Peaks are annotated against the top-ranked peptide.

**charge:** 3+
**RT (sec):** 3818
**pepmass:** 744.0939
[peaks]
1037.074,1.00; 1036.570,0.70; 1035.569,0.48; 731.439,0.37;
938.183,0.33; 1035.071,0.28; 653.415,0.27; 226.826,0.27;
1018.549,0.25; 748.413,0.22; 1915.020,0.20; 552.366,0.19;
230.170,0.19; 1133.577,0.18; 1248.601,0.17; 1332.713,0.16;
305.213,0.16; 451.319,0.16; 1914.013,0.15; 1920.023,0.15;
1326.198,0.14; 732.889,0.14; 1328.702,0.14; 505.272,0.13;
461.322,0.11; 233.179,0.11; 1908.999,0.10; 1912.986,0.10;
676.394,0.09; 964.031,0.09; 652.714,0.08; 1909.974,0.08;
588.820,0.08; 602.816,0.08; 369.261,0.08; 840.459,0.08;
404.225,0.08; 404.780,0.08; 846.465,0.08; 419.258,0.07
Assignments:
y3	653.42
y2	552.37
whole tag	305.21
y1	451.32
b10^2	732.89
b4	676.39
b8^2	602.82
b1	419.26
Interpretation: [TMTpro]-NASVNREELFITTK[TMTpro] [fairly high]
Modified residues: a TMTpro tag on the N-terminus and a TMTpro tag on K14
Chemical formula: C86[13C]14H166N22[15N]4O30
Precursor error: -0.7 ppm
Share of listed intensity explained: 15%
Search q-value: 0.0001
Observed mass: 2229.260 Da

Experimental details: Cleaved with trypsin. The mass spectrometer was Orbitrap Fusion Lumos.